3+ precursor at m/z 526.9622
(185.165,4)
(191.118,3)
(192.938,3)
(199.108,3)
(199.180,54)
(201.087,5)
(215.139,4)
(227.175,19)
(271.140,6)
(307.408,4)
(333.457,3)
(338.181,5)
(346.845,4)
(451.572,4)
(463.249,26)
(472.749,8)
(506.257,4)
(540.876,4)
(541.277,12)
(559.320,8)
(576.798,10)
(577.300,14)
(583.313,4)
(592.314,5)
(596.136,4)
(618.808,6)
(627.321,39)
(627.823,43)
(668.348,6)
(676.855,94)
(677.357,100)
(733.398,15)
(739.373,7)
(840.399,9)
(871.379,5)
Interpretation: LIVTAHNRDEAIAR (0.99)
Mods: none
Chemical formula: C67H115N23O21
Calculated monoisotopic mass: 1577.8638 Da
Explained intensity: 78%
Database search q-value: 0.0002
Species: Chlorobaculum tepidum
Measured neutral mass: 1577.865 Da
Ions assigned:
- 677.36: y(12)++ iso1
- 676.86: y(12)++
- 199.18: a(2)
- 627.82: y(11)++ iso1
- 627.32: y(11)++
- 227.18: b(2)
- 733.40: y(13)++
- 541.28: y(9)++
- 576.80: y(10)++
- 472.75: y(8)++
- 559.32: y(5)
- 618.81: y(11)-NH3++
- 668.35: y(12)-NH3++
- 201.09: int EA
- 451.57: y(12)+++

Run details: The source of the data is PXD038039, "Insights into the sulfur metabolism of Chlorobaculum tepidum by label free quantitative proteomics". The sample material stems from Chlorobaculum tepidum TLS. Recorded for this sample: material: extracellular sulfur globules; time: 40 hours post incubation. Digested with trypsin. How were the ions fragmented? By HCD.